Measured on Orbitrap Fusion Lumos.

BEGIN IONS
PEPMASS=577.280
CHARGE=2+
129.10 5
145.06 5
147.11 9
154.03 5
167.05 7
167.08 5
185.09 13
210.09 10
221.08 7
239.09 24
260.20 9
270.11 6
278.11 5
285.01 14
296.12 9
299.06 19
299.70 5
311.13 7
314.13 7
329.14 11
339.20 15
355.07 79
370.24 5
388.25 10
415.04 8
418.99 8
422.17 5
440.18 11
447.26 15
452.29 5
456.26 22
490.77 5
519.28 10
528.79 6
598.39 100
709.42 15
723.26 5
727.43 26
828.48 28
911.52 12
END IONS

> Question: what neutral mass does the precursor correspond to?
That works out to 1152.545 Da: (m/z − 1.00728) × 2.

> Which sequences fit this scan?
GST[Phospho]TEPIQLK (prob. 90%)

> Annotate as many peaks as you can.
ion	m/z
y1-H2O	129.10
b2	145.06
y1	147.11
y2	260.20
y5^2	299.70
b4-H3PO4	329.14
int. PIQ	339.20
y3-H2O	370.24
y3	388.25
int. PIQL	452.29
y8-H3PO4^2	456.26
y5	598.39
y6-H2O	709.42
y6	727.43
y7	828.48
y8-H3PO4	911.52

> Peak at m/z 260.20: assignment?
The peak at m/z 260.20 comes from y2, that is, the last 2 residues (LK), charge 1+.

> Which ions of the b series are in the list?
b2.

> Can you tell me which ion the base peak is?
m/z 598.39, ion y5, the last 5 residues (PIQLK), charge 1+.

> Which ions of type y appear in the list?
y1, y2, y3, y5, y6 and y7.